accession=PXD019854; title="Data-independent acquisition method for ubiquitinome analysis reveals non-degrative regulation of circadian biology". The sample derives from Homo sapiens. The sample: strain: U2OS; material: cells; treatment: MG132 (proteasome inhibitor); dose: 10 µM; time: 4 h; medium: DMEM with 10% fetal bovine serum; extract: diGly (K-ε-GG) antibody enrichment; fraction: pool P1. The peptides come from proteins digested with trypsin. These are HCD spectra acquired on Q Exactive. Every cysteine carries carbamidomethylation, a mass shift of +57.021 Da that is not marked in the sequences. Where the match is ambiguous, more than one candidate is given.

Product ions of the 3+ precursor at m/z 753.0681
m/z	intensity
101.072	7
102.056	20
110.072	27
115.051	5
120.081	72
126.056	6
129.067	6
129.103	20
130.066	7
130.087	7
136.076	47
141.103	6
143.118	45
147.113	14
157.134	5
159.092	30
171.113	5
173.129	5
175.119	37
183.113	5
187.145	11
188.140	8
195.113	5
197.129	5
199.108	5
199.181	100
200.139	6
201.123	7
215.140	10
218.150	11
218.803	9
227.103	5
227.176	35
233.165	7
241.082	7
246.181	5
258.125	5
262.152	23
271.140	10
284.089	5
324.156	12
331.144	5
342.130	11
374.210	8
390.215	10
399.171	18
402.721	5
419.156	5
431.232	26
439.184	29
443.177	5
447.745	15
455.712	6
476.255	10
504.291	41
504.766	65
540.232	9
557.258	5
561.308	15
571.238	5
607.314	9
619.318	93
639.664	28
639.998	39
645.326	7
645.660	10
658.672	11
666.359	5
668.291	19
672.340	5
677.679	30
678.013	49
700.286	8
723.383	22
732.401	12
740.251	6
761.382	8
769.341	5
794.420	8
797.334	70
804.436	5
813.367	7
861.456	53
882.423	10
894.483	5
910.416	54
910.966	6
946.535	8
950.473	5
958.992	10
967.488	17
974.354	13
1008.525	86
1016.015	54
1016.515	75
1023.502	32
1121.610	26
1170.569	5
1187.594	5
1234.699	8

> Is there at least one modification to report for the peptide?
Yes, the following: a diglycine remnant of ubiquitin on K13 and a diglycine remnant of ubiquitin on K15.

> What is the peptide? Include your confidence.
1) LLPPEDTQELIFK(+114.04)DK(+114.04)SR, 0.90

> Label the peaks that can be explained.
175.12  y1 +R
262.15  y2 +S
504.29  y3 +K(+114.04)
619.32  y4 +D
861.46  y5 +K(+114.04)
431.23  y5²⁺
1008.53  y6 +F
504.77  y6²⁺
1121.61  y7 +I
561.31  y7²⁺
1234.70  y8 +L
967.49  y14²⁺
645.33  y14³⁺
1016.02  y15²⁺ +P
677.68  y15³⁺
227.18  b2 +LL
1023.50  b9
199.18  a2
195.11  int(PP)
199.11  int(PE-CO)
227.10  int(PE)
324.16  int(PPE)
342.13  int(PED)
390.22  int(FK(+114.04))
439.18  int(PPED)
443.18  int(PEDT)
540.23  int(PPEDT)
571.24  int(PEDTQ)
668.29  int(PPEDTQ)
700.29  int(PEDTQE)
101.07  imm Q
102.06  imm E
120.08  imm F
645.66  y14³⁺ 13C
678.01  y15³⁺ 13C
1016.52  y15²⁺ 13C